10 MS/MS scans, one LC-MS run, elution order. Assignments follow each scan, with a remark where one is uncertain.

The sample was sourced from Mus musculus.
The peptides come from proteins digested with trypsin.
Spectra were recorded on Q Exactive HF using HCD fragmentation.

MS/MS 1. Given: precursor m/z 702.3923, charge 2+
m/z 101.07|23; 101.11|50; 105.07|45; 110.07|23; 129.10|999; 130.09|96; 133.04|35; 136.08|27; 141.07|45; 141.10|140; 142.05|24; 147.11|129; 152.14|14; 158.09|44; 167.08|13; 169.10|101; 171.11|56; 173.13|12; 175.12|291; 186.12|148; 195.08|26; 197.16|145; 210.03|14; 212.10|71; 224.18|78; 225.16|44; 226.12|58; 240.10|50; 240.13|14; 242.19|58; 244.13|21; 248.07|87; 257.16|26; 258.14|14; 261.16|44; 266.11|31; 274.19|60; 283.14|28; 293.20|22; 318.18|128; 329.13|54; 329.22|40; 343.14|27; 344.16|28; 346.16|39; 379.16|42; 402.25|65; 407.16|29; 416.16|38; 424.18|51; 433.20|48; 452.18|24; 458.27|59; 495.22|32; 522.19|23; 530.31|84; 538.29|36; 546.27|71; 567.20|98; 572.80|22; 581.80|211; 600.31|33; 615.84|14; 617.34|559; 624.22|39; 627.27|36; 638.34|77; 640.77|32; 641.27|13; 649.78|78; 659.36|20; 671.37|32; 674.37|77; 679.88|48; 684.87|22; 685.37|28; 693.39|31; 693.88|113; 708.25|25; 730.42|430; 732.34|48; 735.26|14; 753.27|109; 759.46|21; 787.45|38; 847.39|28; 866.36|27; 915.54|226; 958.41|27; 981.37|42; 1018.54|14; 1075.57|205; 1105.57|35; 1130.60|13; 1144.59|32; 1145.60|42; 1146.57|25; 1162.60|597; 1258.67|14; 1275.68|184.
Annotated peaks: 175.12 (y1) | 274.19 (y2) | 402.25 (y3) | 530.31 (y4) | 617.34 (y5) | 730.42 (y6) | 915.54 (y7) | 458.27 (y7++) | 1075.57 (y8) | 538.29 (y8++) | 1162.60 (y9) | 581.80 (y9++) | 1275.68 (y10) | 638.34 (y10++) | 242.19 (b2) | 329.22 (b3) | 674.37 (b5) | 787.45 (b6) | 1130.60 (b9) | 158.09 (y1-NH3) | 257.16 (y2-NH3) | 600.31 (y5-NH3) | 1144.59 (y9-H2O) | 572.80 (y9-H2O++) | 224.18 (b2-H2O) | 225.16 (b2-NH3) | 101.11 (a1) | 759.46 (a6) | 693.39 (precursor-H2O++) | 693.88 (precursor-NH3++) | 248.07 (internal SC[Carbamidomethyl]) | 344.16 (internal SQQ) | 346.16 (internal C[Carbamidomethyl]K[Carbamidomethyl]) | 101.07 (immonium Q) | 133.04 (immonium C(cam)) | 1145.60 (y9-H2O isotope)
Ranked matches:
1. KLSC[Carbamidomethyl]K[Carbamidomethyl]ISQQVR (prob. 0.75)
Neutral mass: 1402.770 Da

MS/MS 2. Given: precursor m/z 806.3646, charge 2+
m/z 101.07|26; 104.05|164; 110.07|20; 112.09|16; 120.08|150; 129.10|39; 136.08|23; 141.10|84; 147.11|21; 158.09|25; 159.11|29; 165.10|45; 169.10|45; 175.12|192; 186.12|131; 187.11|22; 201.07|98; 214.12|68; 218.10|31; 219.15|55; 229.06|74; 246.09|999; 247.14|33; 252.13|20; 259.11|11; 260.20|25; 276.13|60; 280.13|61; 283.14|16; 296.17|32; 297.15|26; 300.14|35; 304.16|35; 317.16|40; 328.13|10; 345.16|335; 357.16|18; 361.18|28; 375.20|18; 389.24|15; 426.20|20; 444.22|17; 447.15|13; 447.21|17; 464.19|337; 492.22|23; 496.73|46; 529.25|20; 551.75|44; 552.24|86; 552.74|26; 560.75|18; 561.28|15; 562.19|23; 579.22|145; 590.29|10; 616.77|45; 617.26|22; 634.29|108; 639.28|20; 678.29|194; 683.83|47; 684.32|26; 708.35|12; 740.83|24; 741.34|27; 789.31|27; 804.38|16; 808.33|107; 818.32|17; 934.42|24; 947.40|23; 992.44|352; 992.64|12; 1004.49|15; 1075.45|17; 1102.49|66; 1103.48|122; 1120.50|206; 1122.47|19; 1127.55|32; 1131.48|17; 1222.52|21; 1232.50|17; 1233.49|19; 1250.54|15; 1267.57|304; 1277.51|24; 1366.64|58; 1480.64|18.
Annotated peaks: 175.12 (y1) | 304.16 (y2) | 464.19 (y3) | 579.22 (y4) | 678.29 (y5) | 992.44 (y7) | 496.73 (y7++) | 1120.50 (y8) | 1267.57 (y9) | 634.29 (y9++) | 1366.64 (y10) | 683.83 (y10++) | 246.09 (b2) | 345.16 (b3) | 492.22 (b4) | 158.09 (y1-NH3) | 562.19 (y4-NH3) | 1102.49 (y8-H2O) | 1103.48 (y8-NH3) | 551.75 (y8-H2O++) | 552.24 (y8-NH3++) | 1250.54 (y9-NH3) | 229.06 (b2-NH3) | 328.13 (b3-NH3) | 218.10 (a2) | 317.16 (a3) | 186.12 (internal NV-CO) | 214.12 (internal NV) | 219.15 (internal VF-CO) | 247.14 (internal VF) | 276.13 (internal FQ) | 361.18 (internal NVF) | 375.20 (internal VFQ) | 101.07 (immonium Q) | 104.05 (immonium M) | 112.09 (immonium R-NH3) | 120.08 (immonium F)
Ranked matches:
1. MNVFQK[Carbamidomethyl]EVDC[Carbamidomethyl]ER (prob. 0.60)
2. MNVFQKE[Carbamidomethyl]VDC[Carbamidomethyl]ER (prob. 0.10)
Positional isomers that this scan does not fully resolve.
Neutral mass: 1610.715 Da

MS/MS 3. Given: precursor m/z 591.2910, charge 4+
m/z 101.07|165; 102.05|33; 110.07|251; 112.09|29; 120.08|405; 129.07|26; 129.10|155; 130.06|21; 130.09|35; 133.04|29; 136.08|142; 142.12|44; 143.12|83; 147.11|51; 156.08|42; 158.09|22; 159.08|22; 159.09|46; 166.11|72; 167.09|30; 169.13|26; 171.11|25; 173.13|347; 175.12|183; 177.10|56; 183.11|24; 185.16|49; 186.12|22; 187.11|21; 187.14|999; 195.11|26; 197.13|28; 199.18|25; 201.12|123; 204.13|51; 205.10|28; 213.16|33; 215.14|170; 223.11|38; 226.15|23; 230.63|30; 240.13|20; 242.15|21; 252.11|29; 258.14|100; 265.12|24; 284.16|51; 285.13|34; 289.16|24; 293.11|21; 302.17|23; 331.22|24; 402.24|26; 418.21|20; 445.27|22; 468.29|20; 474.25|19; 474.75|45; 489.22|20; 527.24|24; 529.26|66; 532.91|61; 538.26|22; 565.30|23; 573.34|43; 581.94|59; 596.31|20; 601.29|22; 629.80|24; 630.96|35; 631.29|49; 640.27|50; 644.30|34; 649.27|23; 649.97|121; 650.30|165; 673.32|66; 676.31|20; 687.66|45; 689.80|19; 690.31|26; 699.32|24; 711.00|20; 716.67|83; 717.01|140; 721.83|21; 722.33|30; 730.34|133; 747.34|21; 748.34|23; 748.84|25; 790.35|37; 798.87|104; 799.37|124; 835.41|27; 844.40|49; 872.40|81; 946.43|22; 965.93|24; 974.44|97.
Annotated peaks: 175.12 (y1) | 331.22 (y2) | 166.11 (y2++) | 230.63 (y3++) | 629.80 (y9++) | 673.32 (y10++) | 730.34 (y11++) | 798.87 (y12++) | 532.91 (y12+++) | 872.40 (y13++) | 581.94 (y13+++) | 630.96 (y14+++) | 974.44 (y15++) | 649.97 (y15+++) | 687.66 (y16+++) | 716.67 (y17+++) | 215.14 (b2) | 302.17 (b3) | 158.09 (y1-NH3) | 721.83 (y11-NH3++) | 790.35 (y12-NH3++) | 965.93 (y15-NH3++) | 197.13 (b2-H2O) | 284.16 (b3-H2O) | 187.14 (a2) | 143.12 (internal LG-CO) | 171.11 (internal LG) | 173.13 (internal LS-CO) | 177.10 (internal GF-CO) | 183.11 (internal LS-H2O) | 201.12 (internal LS) | 205.10 (internal GF) | 240.13 (internal SLG-H2O) | 252.11 (internal HN) | 258.14 (internal SLG) | 285.13 (internal FH) | 489.22 (internal GFFH) | 102.05 (immonium E) | 110.07 (immonium H) | 112.09 (immonium R-NH3) | 120.08 (immonium F) | 631.29 (y14+++ isotope) | 650.30 (y15+++ isotope) | 717.01 (y17+++ isotope) | 722.33 (y11-NH3++ isotope) | 799.37 (y12++ isotope)
Ranked matches:
1. TLSLGFFHNSPK[Carbamidomethyl]EEEEERR (prob. 0.25)
2. TLSLGFFHNSPKEEEE[Carbamidomethyl]ERR (prob. 0.10)
3. TLSLGFFHNSPKE[Carbamidomethyl]EEEERR (prob. 0.10)
4. TLSLGFFHNSPKEEE[Carbamidomethyl]EERR (prob. 0.10)
Positional isomers that this scan does not fully resolve.
Neutral mass: 2361.135 Da

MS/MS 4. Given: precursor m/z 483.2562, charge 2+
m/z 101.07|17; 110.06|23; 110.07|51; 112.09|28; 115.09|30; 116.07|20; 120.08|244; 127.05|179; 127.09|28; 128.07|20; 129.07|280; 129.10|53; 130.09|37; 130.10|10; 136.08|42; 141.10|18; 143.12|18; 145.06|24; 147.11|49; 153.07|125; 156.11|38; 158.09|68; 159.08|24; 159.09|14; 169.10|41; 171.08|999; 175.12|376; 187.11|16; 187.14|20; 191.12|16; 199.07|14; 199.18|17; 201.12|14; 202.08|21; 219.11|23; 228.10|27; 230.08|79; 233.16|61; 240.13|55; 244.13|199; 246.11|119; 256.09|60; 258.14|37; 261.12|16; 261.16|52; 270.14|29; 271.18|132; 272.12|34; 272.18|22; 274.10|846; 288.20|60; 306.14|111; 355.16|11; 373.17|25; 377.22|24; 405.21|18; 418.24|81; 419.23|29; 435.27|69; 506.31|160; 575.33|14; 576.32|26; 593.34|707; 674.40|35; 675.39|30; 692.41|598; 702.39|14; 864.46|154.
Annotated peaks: 175.12 (y1) | 288.20 (y2) | 435.27 (y3) | 506.31 (y4) | 593.34 (y5) | 692.41 (y6) | 864.46 (y7) | 274.10 (b2) | 373.17 (b3) | 158.09 (y1-NH3) | 271.18 (y2-NH3) | 418.24 (y3-NH3) | 575.33 (y5-H2O) | 674.40 (y6-H2O) | 256.09 (b2-H2O) | 355.16 (b3-H2O) | 246.11 (a2) | 159.08 (internal SA) | 169.10 (internal VS-H2O) | 187.11 (internal VS) | 191.12 (internal AF-CO) | 219.11 (internal AF) | 233.16 (internal FL-CO) | 240.13 (internal VSA-H2O) | 244.13 (internal D[Carbamidomethyl]V-CO) | 258.14 (internal VSA) | 261.16 (internal FL) | 272.12 (internal D[Carbamidomethyl]V) | 306.14 (internal SAF) | 405.21 (internal VSAF) | 419.23 (internal SAFL) | 112.09 (immonium R-NH3) | 120.08 (immonium F)
Ranked matches:
1. TD[Carbamidomethyl]VSAFLR (prob. 0.90)
Mods: carbamidomethylation on D2 | Molecular formula: C42H68N12O14 | Calculated monoisotopic mass: 964.4978 Da | Neutral mass: 964.498 Da | Residues whose order the peaks leave open: none

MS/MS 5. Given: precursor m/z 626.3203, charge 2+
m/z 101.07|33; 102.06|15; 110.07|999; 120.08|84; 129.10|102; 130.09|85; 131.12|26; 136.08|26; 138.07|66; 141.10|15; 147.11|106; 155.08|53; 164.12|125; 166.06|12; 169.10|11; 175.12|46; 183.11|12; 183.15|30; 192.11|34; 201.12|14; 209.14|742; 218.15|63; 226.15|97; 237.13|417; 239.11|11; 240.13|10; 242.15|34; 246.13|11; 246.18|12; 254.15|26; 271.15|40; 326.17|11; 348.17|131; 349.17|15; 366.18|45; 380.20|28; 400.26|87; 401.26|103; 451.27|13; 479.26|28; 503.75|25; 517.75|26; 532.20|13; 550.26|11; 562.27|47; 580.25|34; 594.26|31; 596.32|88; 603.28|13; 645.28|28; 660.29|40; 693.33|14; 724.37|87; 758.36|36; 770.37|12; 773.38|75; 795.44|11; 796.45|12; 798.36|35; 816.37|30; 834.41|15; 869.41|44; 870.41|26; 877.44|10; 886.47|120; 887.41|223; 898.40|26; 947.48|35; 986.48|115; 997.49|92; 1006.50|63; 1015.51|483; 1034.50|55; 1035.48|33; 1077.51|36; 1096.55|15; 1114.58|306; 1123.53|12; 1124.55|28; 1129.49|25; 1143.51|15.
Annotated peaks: 147.11 (y1) | 218.15 (y2) | 603.28 (y5) | 660.29 (y6) | 773.38 (y7) | 886.47 (y8) | 1015.51 (y9) | 1114.58 (y10) | 237.13 (b2) | 366.18 (b3) | 479.26 (b4) | 1034.50 (b9) | 517.75 (b9++) | 129.10 (y1-H2O) | 130.09 (y1-NH3) | 201.12 (y2-NH3) | 997.49 (y9-H2O) | 1096.55 (y10-H2O) | 348.17 (b3-H2O) | 209.14 (a2) | 451.27 (a4) | 1006.50 (a9) | 102.06 (immonium E) | 110.07 (immonium H) | 120.08 (immonium F)
Ranked matches:
1. HVEILGFSEAK plus a sodium ion in place of a proton (+21.982 Da), site not determined (prob. 0.90)
Neutral mass: 1250.626 Da

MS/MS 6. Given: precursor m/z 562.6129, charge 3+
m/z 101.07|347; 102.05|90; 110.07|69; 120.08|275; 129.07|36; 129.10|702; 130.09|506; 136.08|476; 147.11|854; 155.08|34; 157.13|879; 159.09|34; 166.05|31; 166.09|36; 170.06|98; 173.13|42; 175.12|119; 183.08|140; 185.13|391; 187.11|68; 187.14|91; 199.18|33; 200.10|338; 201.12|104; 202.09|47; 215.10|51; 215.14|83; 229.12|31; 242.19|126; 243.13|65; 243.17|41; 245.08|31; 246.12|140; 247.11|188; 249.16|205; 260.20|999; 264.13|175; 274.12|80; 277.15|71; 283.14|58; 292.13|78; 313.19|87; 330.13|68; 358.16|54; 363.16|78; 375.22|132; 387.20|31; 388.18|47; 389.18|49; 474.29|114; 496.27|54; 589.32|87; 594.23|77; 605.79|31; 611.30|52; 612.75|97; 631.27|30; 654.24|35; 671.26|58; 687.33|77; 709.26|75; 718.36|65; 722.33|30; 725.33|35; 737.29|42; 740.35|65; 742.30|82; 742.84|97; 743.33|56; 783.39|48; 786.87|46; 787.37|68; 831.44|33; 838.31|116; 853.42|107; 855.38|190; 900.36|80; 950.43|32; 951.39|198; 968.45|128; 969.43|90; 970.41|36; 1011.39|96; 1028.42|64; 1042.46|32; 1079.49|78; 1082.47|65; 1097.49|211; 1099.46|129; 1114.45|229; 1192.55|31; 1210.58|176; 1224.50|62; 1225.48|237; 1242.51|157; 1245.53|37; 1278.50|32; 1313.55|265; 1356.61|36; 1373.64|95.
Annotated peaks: 147.11 (y1) | 260.20 (y2) | 375.22 (y3) | 474.29 (y4) | 589.32 (y5) | 718.36 (y6) | 831.44 (y7) | 1210.58 (y10) | 605.79 (y10++) | 1373.64 (y11) | 687.33 (y11++) | 786.87 (y13++) | 185.13 (b2) | 313.19 (b3) | 855.38 (b7) | 129.10 (y1-H2O) | 130.09 (y1-NH3) | 242.19 (y2-H2O) | 243.17 (y2-NH3) | 1356.61 (y11-NH3) | 742.84 (y12-NH3++) | 157.13 (a2) | 187.11 (internal DV-CO) | 200.10 (internal AQ) | 201.12 (internal DL-CO) | 215.10 (internal DV) | 215.14 (internal LE-CO) | 229.12 (internal DL) | 243.13 (internal LE) | 245.08 (internal ED) | 249.16 (internal YL-CO) | 264.13 (internal QY-CO) | 277.15 (internal YL) | 292.13 (internal QY) | 330.13 (internal DVD) | 358.16 (internal LED) | 363.16 (internal AQY) | 101.07 (immonium Q) | 102.05 (immonium E) | 136.08 (immonium Y) | 787.37 (y13++ isotope)
Ranked matches:
1. LAQYLEDLEDVDLK and a sodium ion in place of a proton (+21.982 Da), position not fixed by the fragments (prob. 0.90)
Neutral mass: 1684.817 Da

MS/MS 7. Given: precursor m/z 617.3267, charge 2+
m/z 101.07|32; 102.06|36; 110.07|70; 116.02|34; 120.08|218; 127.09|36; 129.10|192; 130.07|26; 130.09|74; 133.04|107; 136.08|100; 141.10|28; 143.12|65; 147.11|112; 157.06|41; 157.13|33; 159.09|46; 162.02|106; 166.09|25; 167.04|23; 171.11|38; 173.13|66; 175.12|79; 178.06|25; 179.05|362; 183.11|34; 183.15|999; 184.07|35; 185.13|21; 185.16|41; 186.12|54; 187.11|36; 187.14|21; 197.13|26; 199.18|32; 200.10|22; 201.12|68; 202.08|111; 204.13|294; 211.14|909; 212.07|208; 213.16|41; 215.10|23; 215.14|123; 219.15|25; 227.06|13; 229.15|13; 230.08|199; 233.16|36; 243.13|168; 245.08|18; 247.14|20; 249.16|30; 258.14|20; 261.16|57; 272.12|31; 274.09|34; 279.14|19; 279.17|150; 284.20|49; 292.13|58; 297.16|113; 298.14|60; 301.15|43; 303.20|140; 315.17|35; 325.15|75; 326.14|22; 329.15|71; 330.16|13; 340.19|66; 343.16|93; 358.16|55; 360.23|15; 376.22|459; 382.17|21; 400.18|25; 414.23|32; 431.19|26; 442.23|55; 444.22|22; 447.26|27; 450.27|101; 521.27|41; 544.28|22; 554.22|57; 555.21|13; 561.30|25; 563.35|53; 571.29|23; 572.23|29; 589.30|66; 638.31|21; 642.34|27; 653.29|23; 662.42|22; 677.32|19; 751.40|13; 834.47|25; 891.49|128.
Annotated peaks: 147.11 (y1) | 204.13 (y2) | 303.20 (y3) | 450.27 (y4) | 563.35 (y5) | 662.42 (y6) | 834.47 (y8) | 891.49 (y9) | 230.08 (b2) | 343.16 (b3) | 400.18 (b4) | 572.23 (b6) | 129.10 (y1-H2O) | 130.09 (y1-NH3) | 186.12 (y2-H2O) | 187.11 (y2-NH3) | 212.07 (b2-H2O) | 325.15 (b3-H2O) | 326.14 (b3-NH3) | 382.17 (b4-H2O) | 554.22 (b6-H2O) | 653.29 (b7-H2O) | 202.08 (a2) | 315.17 (a3) | 258.14 (internal SLG) | 272.12 (internal GDV) | 329.15 (internal GGDV) | 360.23 (internal VLF) | 120.08 (immonium F)
Ranked matches:
1. [Formyl]-NSLGGDVLFVGK (prob. 0.65)
2. NS[Formyl]LGGDVLFVGK (prob. 0.20)
Positional isomers that this scan does not fully resolve.
Neutral mass: 1232.639 Da

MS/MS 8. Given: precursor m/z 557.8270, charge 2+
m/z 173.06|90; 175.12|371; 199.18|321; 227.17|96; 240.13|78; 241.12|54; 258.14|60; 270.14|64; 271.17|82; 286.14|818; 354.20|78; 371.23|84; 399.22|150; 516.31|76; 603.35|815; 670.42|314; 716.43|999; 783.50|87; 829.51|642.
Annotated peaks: 175.12 (y1) | 516.31 (y4) | 603.35 (y5) | 716.43 (y6) | 829.51 (y7) | 173.06 (b2) | 286.14 (b3) | 399.22 (b4) | 271.17 (y2-NH3) | 258.14 (a3) | 371.23 (a4) | 199.18 (internal IL-CO) | 227.17 (internal IL)
Ranked matches:
1. GDILLSS[Formyl]LIR (prob. 0.80)
2. GDILLS[Formyl]SLIR (prob. 0.05)
Positional isomers that this scan does not fully resolve.
Neutral mass: 1113.639 Da

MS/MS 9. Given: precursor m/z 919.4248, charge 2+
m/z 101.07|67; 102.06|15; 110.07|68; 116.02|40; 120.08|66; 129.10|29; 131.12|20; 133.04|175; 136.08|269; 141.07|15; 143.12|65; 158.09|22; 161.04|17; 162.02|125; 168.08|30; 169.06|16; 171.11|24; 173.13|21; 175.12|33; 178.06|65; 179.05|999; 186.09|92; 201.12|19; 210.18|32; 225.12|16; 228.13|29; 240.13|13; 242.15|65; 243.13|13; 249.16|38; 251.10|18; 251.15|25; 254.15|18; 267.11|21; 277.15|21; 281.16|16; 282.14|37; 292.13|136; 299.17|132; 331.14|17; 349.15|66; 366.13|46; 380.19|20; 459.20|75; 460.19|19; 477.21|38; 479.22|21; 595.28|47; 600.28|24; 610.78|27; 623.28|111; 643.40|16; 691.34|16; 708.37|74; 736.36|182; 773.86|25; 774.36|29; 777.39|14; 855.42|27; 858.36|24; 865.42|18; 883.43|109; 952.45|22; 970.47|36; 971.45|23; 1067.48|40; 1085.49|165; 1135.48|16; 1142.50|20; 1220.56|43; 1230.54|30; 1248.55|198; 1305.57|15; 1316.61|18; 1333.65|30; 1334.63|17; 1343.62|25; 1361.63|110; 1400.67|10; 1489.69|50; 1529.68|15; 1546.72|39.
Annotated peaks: 179.05 (y1) | 292.13 (y2) | 349.15 (y3) | 477.21 (y4) | 228.13 (b3) | 623.28 (b6) | 736.36 (b7) | 883.43 (b8) | 970.47 (b9) | 1085.49 (b10) | 1248.55 (b11) | 1361.63 (b12) | 1489.69 (b13) | 1546.72 (b14) | 773.86 (b14++) | 161.04 (y1-H2O) | 331.14 (y3-H2O) | 459.20 (y4-H2O) | 1334.63 (y11-H2O) | 865.42 (b8-H2O) | 952.45 (b9-H2O) | 1067.48 (b10-H2O) | 1230.54 (b11-H2O) | 1343.62 (b12-H2O) | 1529.68 (b14-NH3) | 595.28 (a6) | 708.37 (a7) | 1220.56 (a11) | 1333.65 (a12) | 143.12 (internal GI-CO) | 158.09 (internal QG-CO) | 171.11 (internal GI) | 186.09 (internal QG) | 225.12 (internal IE-H2O) | 242.15 (internal LQ) | 243.13 (internal IE) | 249.16 (internal YL-CO) | 251.15 (internal HL) | 267.11 (internal EH) | 277.15 (internal YL) | 299.17 (internal LQG) | 380.19 (internal EHL) | 101.07 (immonium Q) | 102.06 (immonium E) | 110.07 (immonium H) | 120.08 (immonium F) | 133.04 (immonium C(cam)) | 136.08 (immonium Y) | 774.36 (b14++ isotope)
Ranked matches:
1. GGIEEHLFSDYLQGLC[Carbamidomethyl] (prob. 0.99)
Mods: carbamidomethylation on C16 | Molecular formula: C81H120N20O27S | Calculated monoisotopic mass: 1836.8352 Da | Neutral mass: 1836.835 Da | Residues whose order the peaks leave open: G1-I3, E4-H6

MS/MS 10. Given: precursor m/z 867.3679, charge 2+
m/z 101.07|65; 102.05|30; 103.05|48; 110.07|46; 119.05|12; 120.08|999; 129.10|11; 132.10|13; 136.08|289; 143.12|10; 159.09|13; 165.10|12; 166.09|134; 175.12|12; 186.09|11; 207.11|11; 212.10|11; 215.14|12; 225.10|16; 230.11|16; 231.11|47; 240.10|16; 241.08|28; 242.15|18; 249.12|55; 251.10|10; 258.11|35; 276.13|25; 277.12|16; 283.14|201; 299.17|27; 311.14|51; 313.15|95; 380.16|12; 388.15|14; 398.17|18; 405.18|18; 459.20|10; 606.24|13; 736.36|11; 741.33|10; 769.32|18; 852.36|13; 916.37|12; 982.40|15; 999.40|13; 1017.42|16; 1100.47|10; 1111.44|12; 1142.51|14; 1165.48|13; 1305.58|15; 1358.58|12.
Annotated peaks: 166.09 (y1) | 313.15 (y2) | 311.14 (b2) | 398.17 (b3) | 769.32 (b6) | 916.37 (b7) | 1017.42 (b8) | 380.16 (b3-H2O) | 852.36 (b7-CH4SO) | 999.40 (b8-H2O) | 283.14 (a2) | 741.33 (a6) | 225.10 (internal SH) | 230.11 (internal QE-CO) | 231.11 (internal TF-H2O) | 240.10 (internal QE-H2O) | 249.12 (internal TF) | 251.10 (internal YS) | 258.11 (internal QE) | 276.13 (internal FQ) | 277.12 (internal EF) | 405.18 (internal FQE) | 459.20 (internal SFSH) | 101.07 (immonium Q) | 102.05 (immonium E) | 110.07 (immonium H) | 120.08 (immonium F) | 136.08 (immonium Y)
Ranked matches:
1. FYSFSHM[Oxidation]TFQEFF (prob. 0.99)
Mods: oxidation on M7 | Molecular formula: C85H104N16O22S | Calculated monoisotopic mass: 1732.7232 Da | Neutral mass: 1732.721 Da | Residues whose order the peaks leave open: F1-Y2, F4-H6, F9-E11